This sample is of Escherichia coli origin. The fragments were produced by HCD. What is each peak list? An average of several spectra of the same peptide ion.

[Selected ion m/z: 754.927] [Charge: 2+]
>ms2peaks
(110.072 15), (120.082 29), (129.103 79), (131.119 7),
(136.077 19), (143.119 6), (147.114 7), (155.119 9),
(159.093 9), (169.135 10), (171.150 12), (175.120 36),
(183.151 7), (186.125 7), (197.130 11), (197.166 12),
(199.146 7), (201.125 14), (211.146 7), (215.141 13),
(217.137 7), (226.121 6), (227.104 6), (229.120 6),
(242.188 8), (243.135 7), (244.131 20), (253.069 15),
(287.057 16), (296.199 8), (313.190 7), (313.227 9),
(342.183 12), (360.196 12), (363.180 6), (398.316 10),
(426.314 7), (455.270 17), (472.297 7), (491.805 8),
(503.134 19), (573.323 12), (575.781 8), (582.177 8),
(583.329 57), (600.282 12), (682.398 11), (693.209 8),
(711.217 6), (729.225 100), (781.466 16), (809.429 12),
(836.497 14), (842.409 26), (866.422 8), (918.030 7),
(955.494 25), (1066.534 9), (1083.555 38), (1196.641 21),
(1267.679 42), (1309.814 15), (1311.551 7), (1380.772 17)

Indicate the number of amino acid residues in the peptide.
It has 12 residues.

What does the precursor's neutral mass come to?
Subtract 1.00728 from the m/z and multiply the result by 2: 1507.839 Da.

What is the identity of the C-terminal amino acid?
R (arginine).

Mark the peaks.
- y1, 175.12
- y4, 600.28
- y6, 842.41
- y7, 955.49
- y8, 1083.56
- y9, 1196.64
- y10, 1267.68
- y11, 1380.77
- b2, 242.19
- b3, 313.23
- b4, 426.31
- y8-17, 1066.53
- b3-17, 296.20
- a4, 398.32
- AIQ internal, 313.19
- imm. F, 120.08
- imm. Y, 136.08

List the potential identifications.
KLAIQILEYFDR [near certain, 99%]